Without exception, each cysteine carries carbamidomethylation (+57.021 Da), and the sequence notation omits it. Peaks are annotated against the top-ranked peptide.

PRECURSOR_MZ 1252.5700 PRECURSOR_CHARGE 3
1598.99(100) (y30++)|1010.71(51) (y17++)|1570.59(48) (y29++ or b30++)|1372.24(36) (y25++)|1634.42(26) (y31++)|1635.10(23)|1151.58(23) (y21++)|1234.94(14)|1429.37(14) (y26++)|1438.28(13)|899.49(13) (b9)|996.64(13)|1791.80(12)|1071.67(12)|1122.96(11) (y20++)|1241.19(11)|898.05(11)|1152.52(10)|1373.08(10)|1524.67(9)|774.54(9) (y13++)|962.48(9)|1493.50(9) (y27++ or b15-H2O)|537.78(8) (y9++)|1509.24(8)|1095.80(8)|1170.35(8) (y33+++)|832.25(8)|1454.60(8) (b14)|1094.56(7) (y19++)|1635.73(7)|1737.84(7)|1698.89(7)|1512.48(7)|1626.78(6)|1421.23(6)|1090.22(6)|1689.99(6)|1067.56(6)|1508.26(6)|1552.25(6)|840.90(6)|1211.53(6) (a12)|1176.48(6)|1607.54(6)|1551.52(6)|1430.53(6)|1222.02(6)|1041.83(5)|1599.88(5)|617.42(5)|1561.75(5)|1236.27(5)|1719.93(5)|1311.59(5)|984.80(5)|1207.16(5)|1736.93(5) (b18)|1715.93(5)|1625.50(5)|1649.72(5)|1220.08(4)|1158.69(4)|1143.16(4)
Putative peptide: CSLQAGPGQNPESQGGPAPEMDNLMDMLVNTQGRR (confidence 0.90)
Molecular formula: C151H247N49O55S4; Monoisotopic mass: 3754.6920 Da; Cleavages seen: 11 of 34; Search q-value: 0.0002; Source protein: Purkinje cell protein 2 (Pcp2, P12660); Precursor neutral mass: 3754.688 Da; Residues the ladder does not order: C1-S2, L3-Q4, G6-Q9, P11-Q14, P17-A18, P19-D22, N23-D26, M27-R35

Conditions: Origin (species): Mus musculus. The protease here was trypsin. Acquisition was done on LTQ Orbitrap Velos. Fragment m/z values are accurate only to about 0.5.